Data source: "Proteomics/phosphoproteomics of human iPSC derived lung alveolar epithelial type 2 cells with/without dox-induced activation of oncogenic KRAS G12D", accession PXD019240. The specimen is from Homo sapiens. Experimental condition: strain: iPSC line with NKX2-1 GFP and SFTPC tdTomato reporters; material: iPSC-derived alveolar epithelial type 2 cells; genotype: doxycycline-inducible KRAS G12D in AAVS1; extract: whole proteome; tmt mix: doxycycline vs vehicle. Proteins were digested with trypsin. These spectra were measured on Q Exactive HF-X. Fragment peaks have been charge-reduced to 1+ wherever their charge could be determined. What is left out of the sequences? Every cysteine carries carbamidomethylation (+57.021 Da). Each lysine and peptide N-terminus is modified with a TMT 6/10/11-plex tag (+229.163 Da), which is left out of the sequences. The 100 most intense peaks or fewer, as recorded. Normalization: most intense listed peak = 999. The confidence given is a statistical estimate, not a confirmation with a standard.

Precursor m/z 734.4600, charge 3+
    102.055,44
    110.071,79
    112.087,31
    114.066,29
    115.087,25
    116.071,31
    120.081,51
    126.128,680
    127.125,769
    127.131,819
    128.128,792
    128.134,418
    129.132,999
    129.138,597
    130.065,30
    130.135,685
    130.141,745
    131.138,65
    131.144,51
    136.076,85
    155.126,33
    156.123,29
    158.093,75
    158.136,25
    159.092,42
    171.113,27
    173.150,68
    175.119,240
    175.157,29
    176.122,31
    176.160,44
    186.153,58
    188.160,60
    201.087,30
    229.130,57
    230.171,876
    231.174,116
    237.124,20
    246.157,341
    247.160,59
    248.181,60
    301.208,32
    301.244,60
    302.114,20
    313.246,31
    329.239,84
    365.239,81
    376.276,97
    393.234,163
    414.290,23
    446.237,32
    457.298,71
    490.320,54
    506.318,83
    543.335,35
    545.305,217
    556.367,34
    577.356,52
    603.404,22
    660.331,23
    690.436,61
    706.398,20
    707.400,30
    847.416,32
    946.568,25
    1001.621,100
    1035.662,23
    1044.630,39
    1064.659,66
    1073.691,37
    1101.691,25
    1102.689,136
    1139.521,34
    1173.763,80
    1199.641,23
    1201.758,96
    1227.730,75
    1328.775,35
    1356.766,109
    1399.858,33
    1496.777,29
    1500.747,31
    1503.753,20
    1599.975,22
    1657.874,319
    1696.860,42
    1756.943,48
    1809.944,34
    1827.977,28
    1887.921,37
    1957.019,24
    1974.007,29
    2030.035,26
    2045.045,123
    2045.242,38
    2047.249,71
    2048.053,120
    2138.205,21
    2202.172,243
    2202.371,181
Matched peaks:
- y1 +K, 376.276
- y2 +N, 490.320
- y3 +I, 603.404
- y4 +S, 690.436
- y7 +PTI, 1001.621
- b1 +V, 329.239
- b2 +Q, 457.298
- b3 +V, 556.367
- b6 +MGK, 1101.691
- a1, 301.244
- a6, 1073.691
- whole tag, 230.171
- tag reporter, 126.128
- tag reporter, 127.125
- tag reporter, 127.131
- tag reporter, 128.128
- tag reporter, 128.134
- tag reporter, 129.132
- tag reporter, 129.138
- tag reporter, 130.135
- tag reporter, 130.141
- tag reporter, 131.138
- tag reporter, 131.144
- whole tag M+1, 231.174
Rank 1: VQVMGKVPTISINK (fairly confident)
PTMs: only the fixed ones
Calculated mass: 2200.3586 Da
Precursor mass error: -0.2 ppm
Stretches of unproven order: M4-K6, P8-I10